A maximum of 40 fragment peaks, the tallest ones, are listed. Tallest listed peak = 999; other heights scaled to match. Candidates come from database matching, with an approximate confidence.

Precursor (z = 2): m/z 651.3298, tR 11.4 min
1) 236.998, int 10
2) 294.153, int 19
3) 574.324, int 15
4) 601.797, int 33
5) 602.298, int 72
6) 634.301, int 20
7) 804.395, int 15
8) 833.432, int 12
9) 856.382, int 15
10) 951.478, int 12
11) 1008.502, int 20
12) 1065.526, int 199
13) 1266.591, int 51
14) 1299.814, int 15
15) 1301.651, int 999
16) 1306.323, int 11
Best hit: VHGGFETQGTLR
Chance of being right: 0.99
PTMs: none
Elemental formula: C56H88N18O18
Monoisotopic mass: 1300.6524 Da
Precursor mass error: -5.6 ppm
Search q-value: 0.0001
Precursor neutral mass: 1300.645 Da
Residues whose order the peaks leave open: F5-T7, G9-R12
Peak identities: 294.15 (b3), 574.32 (y5), 601.80 (y11^2+), 856.38 (b8), 951.48 (y8), 1008.50 (y9), 1065.53 (y10), 1301.65 (p)

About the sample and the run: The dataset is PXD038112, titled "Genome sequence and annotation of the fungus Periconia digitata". The sample derives from Periconia digitata. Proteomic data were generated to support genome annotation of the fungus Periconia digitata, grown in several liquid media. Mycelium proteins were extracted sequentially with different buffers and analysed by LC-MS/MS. Sample details: strain: Y3 (CNCM I-4278); material: mycelium. Proteolysis: trypsin. Note that the instrument was timsTOF Pro.